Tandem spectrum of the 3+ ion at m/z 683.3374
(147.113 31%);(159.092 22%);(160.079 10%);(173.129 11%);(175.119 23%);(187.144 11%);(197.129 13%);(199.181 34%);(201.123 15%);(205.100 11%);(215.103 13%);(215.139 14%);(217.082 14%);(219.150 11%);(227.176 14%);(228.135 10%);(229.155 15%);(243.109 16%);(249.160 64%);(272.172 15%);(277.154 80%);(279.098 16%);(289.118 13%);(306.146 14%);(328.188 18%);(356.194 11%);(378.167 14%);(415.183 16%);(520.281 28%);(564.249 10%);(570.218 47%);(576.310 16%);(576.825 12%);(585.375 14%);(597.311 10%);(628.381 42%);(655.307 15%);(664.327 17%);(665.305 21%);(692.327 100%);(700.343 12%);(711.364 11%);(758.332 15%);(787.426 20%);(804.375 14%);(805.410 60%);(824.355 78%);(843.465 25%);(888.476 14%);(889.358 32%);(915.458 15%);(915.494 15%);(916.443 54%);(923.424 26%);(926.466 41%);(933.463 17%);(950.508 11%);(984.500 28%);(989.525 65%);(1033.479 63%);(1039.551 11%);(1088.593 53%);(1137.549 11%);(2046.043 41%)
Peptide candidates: {"IIKPSDTDGGMQLGDEIMK": 0.90}
PTMs: none; Monoisotopic mass: 2046.9966 Da; Precursor error: -3.0 ppm; Share of listed intensity explained: 25%
Peak labels: 147.113 = y1, 199.181 = a2, 227.176 = b2, 415.183 = int(LGDE), 520.281 = y4, 692.327 = y6, 805.410 = y7, 915.458 = y8-H2O, 916.443 = y8-NH3, 933.463 = y8, 984.500 = b10

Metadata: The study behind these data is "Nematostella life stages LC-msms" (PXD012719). Organism of origin: Nematostella vectensis. Peptides were generated by digestion with trypsin. Tandem mass spectra were obtained on Q Exactive. Fragments with a clear isotope pattern were recalculated as singly charged ions.